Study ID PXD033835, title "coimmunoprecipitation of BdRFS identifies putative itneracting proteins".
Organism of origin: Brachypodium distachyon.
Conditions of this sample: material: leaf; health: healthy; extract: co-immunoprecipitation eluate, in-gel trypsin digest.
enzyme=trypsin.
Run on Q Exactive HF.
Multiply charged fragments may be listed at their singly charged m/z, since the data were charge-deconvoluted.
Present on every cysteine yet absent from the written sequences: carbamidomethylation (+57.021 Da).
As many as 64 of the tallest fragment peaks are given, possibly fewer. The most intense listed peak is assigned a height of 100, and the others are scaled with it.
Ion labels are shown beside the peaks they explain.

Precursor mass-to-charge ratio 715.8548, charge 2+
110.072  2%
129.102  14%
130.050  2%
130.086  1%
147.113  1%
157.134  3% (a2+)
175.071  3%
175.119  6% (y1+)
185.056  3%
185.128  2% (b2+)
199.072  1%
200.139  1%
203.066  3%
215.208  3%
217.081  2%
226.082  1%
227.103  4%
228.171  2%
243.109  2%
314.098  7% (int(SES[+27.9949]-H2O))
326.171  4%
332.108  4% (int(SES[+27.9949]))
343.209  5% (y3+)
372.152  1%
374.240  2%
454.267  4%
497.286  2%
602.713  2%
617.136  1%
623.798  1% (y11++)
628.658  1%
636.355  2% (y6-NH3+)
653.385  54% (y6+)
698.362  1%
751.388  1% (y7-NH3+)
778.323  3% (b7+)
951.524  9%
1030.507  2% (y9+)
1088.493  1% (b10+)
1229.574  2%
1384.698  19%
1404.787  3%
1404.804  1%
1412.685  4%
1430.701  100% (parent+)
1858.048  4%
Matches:
1) IASES[+27.9949]FDGPRPAR (less likely)
Precursor neutral mass: 1429.695 Da